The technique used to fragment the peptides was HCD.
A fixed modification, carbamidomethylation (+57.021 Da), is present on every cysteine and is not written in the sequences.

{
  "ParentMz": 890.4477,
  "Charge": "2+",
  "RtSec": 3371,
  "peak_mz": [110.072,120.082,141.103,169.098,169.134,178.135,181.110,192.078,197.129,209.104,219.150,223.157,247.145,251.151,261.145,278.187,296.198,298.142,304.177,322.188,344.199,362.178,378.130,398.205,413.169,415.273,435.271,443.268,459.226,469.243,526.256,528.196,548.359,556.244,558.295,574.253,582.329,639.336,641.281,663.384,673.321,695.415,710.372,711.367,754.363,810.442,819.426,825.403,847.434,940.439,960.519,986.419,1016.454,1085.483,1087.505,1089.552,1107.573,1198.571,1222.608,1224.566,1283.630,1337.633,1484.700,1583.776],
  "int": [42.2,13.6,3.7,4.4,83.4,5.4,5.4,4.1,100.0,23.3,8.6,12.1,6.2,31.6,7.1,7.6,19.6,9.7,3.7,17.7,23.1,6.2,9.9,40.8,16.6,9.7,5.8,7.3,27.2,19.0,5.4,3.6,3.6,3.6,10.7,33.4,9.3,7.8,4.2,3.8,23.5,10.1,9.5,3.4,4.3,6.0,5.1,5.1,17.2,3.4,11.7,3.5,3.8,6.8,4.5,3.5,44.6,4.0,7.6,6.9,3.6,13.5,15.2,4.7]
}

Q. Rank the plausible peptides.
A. VPVFDDPAEDLLAHLE
Confidence: 0.99

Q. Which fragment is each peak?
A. y2 (261.145), y3 (398.205), y4 (469.243), y5 (582.329), y6 (695.415), y7 (810.442), y10 (1107.573), y11 (1222.608), y12 (1337.633), y13 (1484.700), y14 (1583.776), b2 (197.129), b3 (296.198), b4 (443.268), b5 (558.295), b6 (673.321), b10 (1085.483), b11 (1198.571), y10-H2O (1089.552), b3-H2O (278.187), a2 (169.134), a4 (415.273), internal PA-CO (141.103), internal PA (169.098), internal AH-CO (181.110), internal AH (209.104), internal VF-CO (219.150), internal HL-CO (223.157), internal VF (247.145), internal HL (251.151), internal PAE (298.142), internal LAH (322.188), internal PVF (344.199), internal FDD (378.130), internal DPAE (413.169), internal LLAH (435.271), internal PVFD (459.226), internal PAEDL (526.256), internal PVFDD (574.253), internal PAEDLL (639.336), imm H (110.072), imm F (120.082)

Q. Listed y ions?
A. y2, y3, y4, y5, y6, y7, y10, y11, y12, y13 and y14.